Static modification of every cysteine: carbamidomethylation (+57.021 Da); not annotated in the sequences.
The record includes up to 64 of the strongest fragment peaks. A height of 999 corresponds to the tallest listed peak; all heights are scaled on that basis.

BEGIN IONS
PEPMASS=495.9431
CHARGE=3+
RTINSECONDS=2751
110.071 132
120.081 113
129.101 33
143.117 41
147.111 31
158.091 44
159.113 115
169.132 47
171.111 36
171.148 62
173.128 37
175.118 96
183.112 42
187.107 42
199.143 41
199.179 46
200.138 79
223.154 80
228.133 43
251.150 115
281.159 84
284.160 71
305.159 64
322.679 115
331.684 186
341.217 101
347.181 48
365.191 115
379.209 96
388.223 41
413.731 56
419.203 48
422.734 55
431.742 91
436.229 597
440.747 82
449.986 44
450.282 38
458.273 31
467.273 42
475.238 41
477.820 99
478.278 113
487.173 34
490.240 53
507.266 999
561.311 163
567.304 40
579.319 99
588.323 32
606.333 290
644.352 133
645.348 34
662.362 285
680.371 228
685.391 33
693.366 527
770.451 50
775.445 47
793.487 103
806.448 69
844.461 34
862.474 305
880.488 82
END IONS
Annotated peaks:
175.12 → y1 +R
379.21 → y3 +GF
436.23 → y4 +G
507.27 → y5 +A
606.33 → y6 +V
693.37 → y7 +S
806.45 → y8 +L
561.31 → y11²⁺ +LTT
251.15 → b2 +HI
365.19 → b3 +N
478.28 → b4 +L
579.32 → b5 +T
680.37 → b6 +T
880.49 → b8 +LS
440.75 → b8²⁺
158.09 → y1-NH3
305.16 → y2-NH3
419.20 → y4-NH3
490.24 → y5-NH3
347.18 → b3-H2O
281.16 → b5-H2O²⁺
662.36 → b6-H2O
331.68 → b6-H2O²⁺
775.45 → b7-H2O
388.22 → b7-H2O²⁺
862.47 → b8-H2O
431.74 → b8-H2O²⁺
223.15 → a2
450.28 → a4
143.12 → int VA-CO
159.11 → int SV-CO
171.11 → int VA
187.11 → int SV
200.14 → int IN-CO
228.13 → int IN
341.22 → int INL
110.07 → H immonium
120.08 → F immonium
Peptide call: HINLTTLSVAGGFR, 99%
Formula: C66H108N20O19 | Calculated monoisotopic mass: 1484.8100 Da | Cleavages seen: 11 of 13 | Precursor neutral mass: 1484.807 Da

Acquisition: Experimental condition: run type: standard. The fragmentation method was HCD. Source: synthetic peptides.